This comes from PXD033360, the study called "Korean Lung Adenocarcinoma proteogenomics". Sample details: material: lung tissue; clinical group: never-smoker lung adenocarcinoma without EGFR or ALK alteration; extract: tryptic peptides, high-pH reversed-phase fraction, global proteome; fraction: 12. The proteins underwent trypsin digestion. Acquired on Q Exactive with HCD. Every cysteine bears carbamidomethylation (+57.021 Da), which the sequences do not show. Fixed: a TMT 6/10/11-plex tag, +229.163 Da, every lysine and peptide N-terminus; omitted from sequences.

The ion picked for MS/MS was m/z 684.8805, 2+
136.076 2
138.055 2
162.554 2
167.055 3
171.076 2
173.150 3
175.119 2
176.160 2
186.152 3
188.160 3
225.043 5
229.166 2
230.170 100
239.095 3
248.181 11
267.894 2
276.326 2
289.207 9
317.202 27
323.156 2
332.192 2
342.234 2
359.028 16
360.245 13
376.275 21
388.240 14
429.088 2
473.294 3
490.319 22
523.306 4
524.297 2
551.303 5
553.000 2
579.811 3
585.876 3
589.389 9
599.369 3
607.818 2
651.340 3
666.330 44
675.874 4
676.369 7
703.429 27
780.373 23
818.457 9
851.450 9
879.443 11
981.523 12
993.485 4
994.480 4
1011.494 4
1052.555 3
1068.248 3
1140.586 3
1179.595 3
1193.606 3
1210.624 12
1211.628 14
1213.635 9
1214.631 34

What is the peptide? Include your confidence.
SAYDNVNK
Chance of being right: 99%

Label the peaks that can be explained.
{"cleaved tag": 230.170, "b4": 666.330, "y4": 703.429, "b1": 317.202, "b5": 780.373, "y2": 490.319, "y1": 376.275, "b2": 388.240, "a2": 360.245, "y6": 981.523, "b6": 879.443, "a1": 289.207, "a6": 851.450, "y5": 818.457, "y3": 589.389, "p-17^2": 676.369, "b3": 551.303, "a3": 523.306, "b7 M+1": 994.480, "p-18^2": 675.874, "b7": 993.485, "y2-17": 473.294, "y7": 1052.555, "immonium Y": 136.076}

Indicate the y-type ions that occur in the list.
y1, y2, y3, y4, y5, y6 and y7.